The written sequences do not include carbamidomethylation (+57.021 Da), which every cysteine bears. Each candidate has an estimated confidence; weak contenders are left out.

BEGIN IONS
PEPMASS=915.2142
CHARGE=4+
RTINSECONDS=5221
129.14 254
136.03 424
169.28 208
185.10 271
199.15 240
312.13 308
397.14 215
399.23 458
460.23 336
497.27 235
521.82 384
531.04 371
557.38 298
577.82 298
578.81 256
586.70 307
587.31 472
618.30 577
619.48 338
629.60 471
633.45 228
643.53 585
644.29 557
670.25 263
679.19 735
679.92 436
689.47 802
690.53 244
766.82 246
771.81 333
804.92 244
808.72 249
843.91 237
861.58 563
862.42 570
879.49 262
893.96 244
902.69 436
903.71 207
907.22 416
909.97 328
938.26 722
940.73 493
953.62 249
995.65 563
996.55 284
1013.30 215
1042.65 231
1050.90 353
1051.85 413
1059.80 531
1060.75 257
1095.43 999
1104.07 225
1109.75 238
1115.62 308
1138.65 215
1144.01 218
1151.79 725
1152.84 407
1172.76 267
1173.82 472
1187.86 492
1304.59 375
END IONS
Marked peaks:
1095.43 y23^2
689.47 y8
679.19 b14^2
1151.79 y24^2
938.26 y20^2
643.53 b13^2
618.30 y7
861.58 b9
995.65 y21^2
1059.80 y22^2 or b11
902.69 y19^2
136.03 imm Y
460.23 y5
1172.76 b12
690.53 y8+i
1109.75 y12
1042.65 b11-17
169.28 b2-18
Sequences that fit: {"GEYLKGGGVPTLIAIAQDASGNAHDLGLSYASANGGGR": 0.90}
Modified residues: none
Chemical formula: C157H249N47O54
Mass error: +2.6 ppm
Explained intensity: 38%
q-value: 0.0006
Neutral mass: 3656.828 Da
Residues whose order the peaks leave open: G1-V9, P10-L12, A16-Q17, S20-L26, G27-Y30, S32-A33, N34-R38

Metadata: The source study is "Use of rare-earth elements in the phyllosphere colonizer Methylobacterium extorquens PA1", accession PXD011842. Taxonomy: Methylorubrum extorquens PA1. Experimental condition: strain: PA1; material: bacterial cells. For digestion, trypsin was used. The peptide ions were fragmented by HCD; the mass spectrometer was Orbitrap Fusion. Fragment tolerance: 0.5 m/z.